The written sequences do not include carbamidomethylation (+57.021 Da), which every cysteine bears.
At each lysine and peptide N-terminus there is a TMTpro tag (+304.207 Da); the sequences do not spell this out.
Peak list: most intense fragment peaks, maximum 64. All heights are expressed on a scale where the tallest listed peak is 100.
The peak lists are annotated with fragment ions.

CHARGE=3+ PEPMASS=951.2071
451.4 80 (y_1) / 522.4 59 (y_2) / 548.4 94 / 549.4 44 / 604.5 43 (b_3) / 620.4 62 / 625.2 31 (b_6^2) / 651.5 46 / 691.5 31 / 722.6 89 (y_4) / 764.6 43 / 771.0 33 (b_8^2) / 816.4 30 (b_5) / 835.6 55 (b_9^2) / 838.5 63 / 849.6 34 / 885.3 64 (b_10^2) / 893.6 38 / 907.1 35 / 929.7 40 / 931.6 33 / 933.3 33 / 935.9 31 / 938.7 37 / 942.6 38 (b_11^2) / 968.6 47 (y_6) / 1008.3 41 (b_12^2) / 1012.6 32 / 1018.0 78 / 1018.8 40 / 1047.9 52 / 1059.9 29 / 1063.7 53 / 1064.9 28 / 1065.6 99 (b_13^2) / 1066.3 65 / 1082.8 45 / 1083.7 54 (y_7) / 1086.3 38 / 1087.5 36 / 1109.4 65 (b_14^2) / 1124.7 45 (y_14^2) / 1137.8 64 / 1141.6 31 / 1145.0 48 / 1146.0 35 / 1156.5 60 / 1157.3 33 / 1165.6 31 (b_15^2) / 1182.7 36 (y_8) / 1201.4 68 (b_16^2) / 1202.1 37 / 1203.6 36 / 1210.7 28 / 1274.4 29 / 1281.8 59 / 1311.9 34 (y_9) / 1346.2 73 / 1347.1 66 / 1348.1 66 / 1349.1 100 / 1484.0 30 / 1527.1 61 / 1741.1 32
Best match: ALDVLKYEEVDMDSLAK
Match confidence: 99%
PTMs: only the fixed ones
Molecular formula: C109[13C]21H214N22[15N]6O39S
Precursor mass error: +4.4 ppm
Bonds covered: 12 of 16
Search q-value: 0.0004
Protein's organism: Homo sapiens
Neutral mass: 2850.599 Da
Order taken from the database: A1-D3, V4-L5, Y7-E8

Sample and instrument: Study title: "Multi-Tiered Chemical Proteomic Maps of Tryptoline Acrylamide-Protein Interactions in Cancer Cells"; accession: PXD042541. Sample organism: Homo sapiens. Sample conditions: strain: Ramos; material: cells. The peptides result from digestion with trypsin. Note that fragmentation was by CID. The fragment scans are low resolution (about ±0.5 m/z).